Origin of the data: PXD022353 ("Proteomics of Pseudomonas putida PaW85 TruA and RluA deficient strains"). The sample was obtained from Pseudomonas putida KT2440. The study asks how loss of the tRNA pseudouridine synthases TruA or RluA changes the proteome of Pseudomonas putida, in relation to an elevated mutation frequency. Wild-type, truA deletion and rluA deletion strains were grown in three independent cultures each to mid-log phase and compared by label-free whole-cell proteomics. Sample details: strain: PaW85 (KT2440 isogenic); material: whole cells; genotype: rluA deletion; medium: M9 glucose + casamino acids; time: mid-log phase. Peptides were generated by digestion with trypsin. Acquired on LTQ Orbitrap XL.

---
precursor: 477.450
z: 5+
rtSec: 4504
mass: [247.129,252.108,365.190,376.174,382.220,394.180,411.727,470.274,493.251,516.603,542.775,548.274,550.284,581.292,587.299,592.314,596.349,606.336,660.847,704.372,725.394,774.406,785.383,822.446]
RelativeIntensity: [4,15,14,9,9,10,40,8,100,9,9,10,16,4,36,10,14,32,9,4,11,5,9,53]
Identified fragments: 542.775 y9^2; 592.314 y10^2; 660.847 y11^2; 774.406 y14^2; 516.603 y14^3; 550.284 y15^3; 394.180 b3; 493.251 b4; 247.129 b4^2; 606.336 b5; 376.174 b3-18; 365.190 int(GGLH)
Peptide call: HQQVIETGGLHVIASERHESR
Conf.: high
Mods: none | Calculated monoisotopic mass: 2382.2153 Da | Matched intensity: 52% | Bonds covered: 8 of 20 | Protein match: Protein translocase subunit SecA (secA, Q88N69) | Location: 545-565 | Neutral mass: 2382.214 Da | Residues whose order the peaks leave open: H1-Q3, G8-L10, I13-R21